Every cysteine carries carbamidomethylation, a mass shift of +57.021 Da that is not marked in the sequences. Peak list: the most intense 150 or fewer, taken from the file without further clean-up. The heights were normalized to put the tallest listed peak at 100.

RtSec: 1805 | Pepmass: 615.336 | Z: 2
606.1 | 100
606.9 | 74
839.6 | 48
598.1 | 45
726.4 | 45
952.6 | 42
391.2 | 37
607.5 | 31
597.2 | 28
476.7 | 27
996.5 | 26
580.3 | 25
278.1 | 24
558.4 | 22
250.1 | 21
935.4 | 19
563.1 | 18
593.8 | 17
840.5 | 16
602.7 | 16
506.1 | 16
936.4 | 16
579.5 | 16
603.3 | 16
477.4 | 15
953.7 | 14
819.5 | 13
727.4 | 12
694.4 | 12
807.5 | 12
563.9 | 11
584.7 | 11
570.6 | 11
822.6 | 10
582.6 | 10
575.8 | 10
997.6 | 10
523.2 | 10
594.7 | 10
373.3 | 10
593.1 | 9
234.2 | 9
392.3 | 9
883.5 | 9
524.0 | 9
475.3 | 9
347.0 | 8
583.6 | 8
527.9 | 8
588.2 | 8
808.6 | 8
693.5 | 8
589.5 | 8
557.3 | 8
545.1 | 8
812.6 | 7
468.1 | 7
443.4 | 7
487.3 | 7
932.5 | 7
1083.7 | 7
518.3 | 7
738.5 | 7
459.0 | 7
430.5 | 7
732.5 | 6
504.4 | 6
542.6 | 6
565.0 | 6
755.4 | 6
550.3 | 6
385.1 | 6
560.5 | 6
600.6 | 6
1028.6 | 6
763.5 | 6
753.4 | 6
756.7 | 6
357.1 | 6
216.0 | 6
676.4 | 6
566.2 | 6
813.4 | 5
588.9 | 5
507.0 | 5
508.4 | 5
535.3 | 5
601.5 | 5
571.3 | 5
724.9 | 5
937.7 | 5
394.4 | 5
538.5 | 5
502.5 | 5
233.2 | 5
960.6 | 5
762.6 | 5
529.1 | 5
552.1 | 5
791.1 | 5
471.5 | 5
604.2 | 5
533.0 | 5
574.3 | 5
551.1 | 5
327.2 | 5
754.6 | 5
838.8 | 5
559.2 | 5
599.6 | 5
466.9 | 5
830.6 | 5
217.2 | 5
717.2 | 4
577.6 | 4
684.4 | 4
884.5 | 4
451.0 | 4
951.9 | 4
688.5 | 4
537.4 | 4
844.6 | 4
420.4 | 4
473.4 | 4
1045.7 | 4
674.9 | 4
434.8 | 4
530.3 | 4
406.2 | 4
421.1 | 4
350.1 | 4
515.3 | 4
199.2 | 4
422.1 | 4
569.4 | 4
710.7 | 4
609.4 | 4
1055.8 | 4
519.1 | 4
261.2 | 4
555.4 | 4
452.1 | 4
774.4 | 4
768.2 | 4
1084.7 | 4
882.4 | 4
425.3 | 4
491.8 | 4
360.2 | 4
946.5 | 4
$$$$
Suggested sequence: NYLLNHQISK [0.99]
Chemical formula: C55H88N16O16 | Monoisotopic mass: 1228.6564 Da | Intensity explained: 33% | Backbone bonds with an ion: 8 of 9 | Source protein: Capsular polysaccharide biosynthesis protein glycosyltransferase CapL (capL, A0A0H3K5N3) | Species: Staphylococcus aureus
Peak annotations:
234.2,y2+
475.3,y4+
726.4,y6+
839.6,y7+
952.6,y8+
558.4,y9++
278.1,b2+
391.2,b3+
504.4,b4+
755.4,b6+
883.5,b7+
996.5,b8+
1083.7,b9+
373.3,b3-H2O+
487.3,b4-NH3+
250.1,a2+
606.1,precursor-H2O++
392.3,b3+ M+1
727.4,y6+ M+1
840.5,y7+ M+1
884.5,b7+ M+1
953.7,y8+ M+1
997.6,b8+ M+1
1084.7,b9+ M+1

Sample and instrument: Organism of origin: Staphylococcus aureus subsp. aureus str. Newman. Experimental condition: strain: Newman; material: cells; medium: chemically defined medium without methionine; treatment: methionine addition after methionine deprivation; dose: 10 mM methionine; time: 60 min after methionine addition; method: Orbitrap Elite, label-free. The protein sample was treated with trypsin for digestion. Method used for fragmentation: CID. The fragment scans are low resolution (about ±0.5 m/z).